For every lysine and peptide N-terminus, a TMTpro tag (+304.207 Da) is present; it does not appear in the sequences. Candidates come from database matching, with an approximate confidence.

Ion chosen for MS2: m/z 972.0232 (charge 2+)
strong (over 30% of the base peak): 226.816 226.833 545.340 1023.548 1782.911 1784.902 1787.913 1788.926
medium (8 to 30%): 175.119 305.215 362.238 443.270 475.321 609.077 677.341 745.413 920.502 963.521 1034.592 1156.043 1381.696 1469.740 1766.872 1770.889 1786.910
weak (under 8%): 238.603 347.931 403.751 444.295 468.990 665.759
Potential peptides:
1. GLSGVSDISYDTVVAR [fairly confident]
Mods: only the fixed ones; Elemental formula: C78[13C]7H140N20[15N]2O29; Monoisotopic mass: 1942.0332 Da; Mass error: -0.7 ppm; Precursor neutral mass: 1942.032 Da
Fragment matches: y5 at 545.340, y9 at 1023.548, b7 at 920.502, p-NH3 2+ at 963.521, b1 at 362.238, b2 at 475.321, y13 at 1381.696, y1 at 175.119, intact tag at 305.215, y4 at 444.295

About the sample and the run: Protease: trypsin. Instrument: Orbitrap Fusion Lumos.